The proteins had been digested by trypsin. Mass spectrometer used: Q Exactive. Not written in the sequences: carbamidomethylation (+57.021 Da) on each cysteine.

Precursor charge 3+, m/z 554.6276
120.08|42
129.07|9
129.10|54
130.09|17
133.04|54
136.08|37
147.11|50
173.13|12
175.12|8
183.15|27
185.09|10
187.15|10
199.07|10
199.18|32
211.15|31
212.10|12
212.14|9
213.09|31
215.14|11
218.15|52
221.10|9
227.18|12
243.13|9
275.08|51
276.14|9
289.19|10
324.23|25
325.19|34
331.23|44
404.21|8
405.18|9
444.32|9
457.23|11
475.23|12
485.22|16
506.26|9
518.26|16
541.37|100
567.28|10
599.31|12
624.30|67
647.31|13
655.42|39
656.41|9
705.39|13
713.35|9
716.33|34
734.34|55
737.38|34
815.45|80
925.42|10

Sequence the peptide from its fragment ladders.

The precursor, m/z 554.6276 with charge state 3+, has neutral mass 1660.861 Da.

y series, C-terminal end first, starting from the mass of water plus a proton (19.018):
y1 147.11: +128.09 = K
y2 218.15: +71.04 = A
y3 331.23: +113.08 = L/I
y4 444.32: +113.09 = L/I
y5 541.37: +97.05 = P
y6 655.42: +114.05 = N
y7 815.45: +160.03 = C(+57.02)
Interval from the last y ion to the full peptide (MH+): 846.42 = an unread stretch

b series, N-terminal end first, starting from the mass of a proton (1.007):
b2 276.14: +275.13 = a gap that fits F + Q, or K + M(+15.99) (order open)
b3 405.18: +129.04 = E
b4 518.26: +113.08 = L/I
b5 647.31: +129.05 = E
b6 734.34: +87.03 = S

From b 734.34, y 815.45 and the neutral mass: 113.09 = L/I

Combined: [275.13 Da]ELESLCNPLLAK. These steps give only the mass of each gap. Leu and Ile weigh the same, so both are written L.

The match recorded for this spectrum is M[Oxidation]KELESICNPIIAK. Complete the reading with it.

M[Oxidation]K accounts for the 275.13 gap (calc. 275.130).
Its calculated mass is 1660.853 Da, and the precursor gives 1660.861.

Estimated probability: 0.99
Ions assigned: y5 (541.37) | y7 (815.45) | b6 (734.34) | y1-H2O (129.10) | C(cam) immonium (133.04) | y2 (218.15) | internal CN (275.08) | y1 (147.11) | y3 (331.23) | y6 (655.42) | b6-H2O (716.33) | internal NPI (325.19) | internal II-CO (199.18) | internal PI (211.15) | internal PI-CO (183.15) | internal PII (324.23) | y1-NH3 (130.09) | internal ICNP (485.22) | b4 (518.26) | b5 (647.31) | internal II (227.18) | internal NP (212.10) | internal EL-CO (215.14) | b2-CH4SO (212.14) | y4 (444.32) | b2 (276.14) | b3 (405.18) | internal EL (243.13)